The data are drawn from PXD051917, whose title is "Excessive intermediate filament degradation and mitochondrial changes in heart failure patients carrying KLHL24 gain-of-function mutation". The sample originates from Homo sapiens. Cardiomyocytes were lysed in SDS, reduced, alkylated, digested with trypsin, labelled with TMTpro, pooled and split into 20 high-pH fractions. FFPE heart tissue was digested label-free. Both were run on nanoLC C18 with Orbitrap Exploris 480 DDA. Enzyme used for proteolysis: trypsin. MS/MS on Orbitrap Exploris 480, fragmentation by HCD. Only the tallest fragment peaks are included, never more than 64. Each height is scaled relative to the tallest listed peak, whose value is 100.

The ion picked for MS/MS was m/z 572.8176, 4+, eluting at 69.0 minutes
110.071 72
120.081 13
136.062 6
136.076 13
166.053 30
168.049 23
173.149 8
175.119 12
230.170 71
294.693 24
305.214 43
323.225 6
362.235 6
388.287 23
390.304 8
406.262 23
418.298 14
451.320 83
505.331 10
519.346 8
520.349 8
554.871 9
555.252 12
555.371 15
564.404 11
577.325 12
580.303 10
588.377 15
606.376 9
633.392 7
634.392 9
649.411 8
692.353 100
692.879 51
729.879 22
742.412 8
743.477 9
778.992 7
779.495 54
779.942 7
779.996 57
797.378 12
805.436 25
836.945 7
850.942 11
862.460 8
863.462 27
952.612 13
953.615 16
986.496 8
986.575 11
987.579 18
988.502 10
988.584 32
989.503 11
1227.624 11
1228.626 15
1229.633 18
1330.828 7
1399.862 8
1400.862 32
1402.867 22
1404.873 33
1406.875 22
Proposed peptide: (+304.21)-TNGDIVPERGDIEHK(+304.21), 0.99
Modified residues: a TMTpro tag on the N-terminus and a TMTpro tag on K15
Chemical formula: C86[13C]14H164N24[15N]4O32
Precursor error: -0.2 ppm
Explained intensity: 38%
Cleavages seen: 8 of 14
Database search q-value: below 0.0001
Taxon: Homo sapiens
Fragment assignments: [(110.071, "immonium H"), (294.693, "y2++"), (305.214, "whole tag"), (406.262, "b1"), (451.320, "y1"), (555.252, "int. PERGD"), (577.325, "b3"), (588.377, "y2"), (692.353, "b4"), (692.879, "y9++"), (729.879, "b11++"), (742.412, "y10++"), (805.436, "b5"), (850.942, "b13++")]